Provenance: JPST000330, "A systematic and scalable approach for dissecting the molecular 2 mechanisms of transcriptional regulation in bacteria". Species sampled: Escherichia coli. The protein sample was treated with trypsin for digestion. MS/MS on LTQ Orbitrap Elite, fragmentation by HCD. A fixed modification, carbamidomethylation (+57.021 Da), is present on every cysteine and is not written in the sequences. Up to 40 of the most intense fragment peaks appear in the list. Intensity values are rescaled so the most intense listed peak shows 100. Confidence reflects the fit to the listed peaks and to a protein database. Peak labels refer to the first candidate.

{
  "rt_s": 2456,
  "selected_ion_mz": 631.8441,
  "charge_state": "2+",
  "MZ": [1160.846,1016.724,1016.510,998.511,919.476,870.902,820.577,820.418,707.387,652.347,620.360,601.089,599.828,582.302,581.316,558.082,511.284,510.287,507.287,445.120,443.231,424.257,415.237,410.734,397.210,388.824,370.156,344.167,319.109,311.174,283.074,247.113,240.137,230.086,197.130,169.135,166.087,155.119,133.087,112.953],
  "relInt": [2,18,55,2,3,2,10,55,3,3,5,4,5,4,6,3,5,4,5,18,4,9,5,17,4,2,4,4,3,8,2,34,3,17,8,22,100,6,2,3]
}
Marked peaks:
y(3)+ 397.21
y(4)+ 510.29
y(5)+ 581.32
y(6)+ 652.35
y(8)++ 410.73
y(11)++ 582.30
b(2)+ 247.11
b(3)+ 344.17
b(4)+ 443.23
a(4)+ 415.24
Match: VM[Oxidation]PVPAAALSYK
Est. probability: 99%
Competing matches: none
Modifications: oxidation on M2; Precursor mass error: -0.3 ppm; Intensity explained: 18%; Backbone bonds with an ion: 8 of 11; Source protein: D-alanyl-D-alanine endopeptidase (pbpG, P0AFI5); Neutral mass: 1261.674 Da; Order not fixed by the main ion series: P5-A6, S10-K12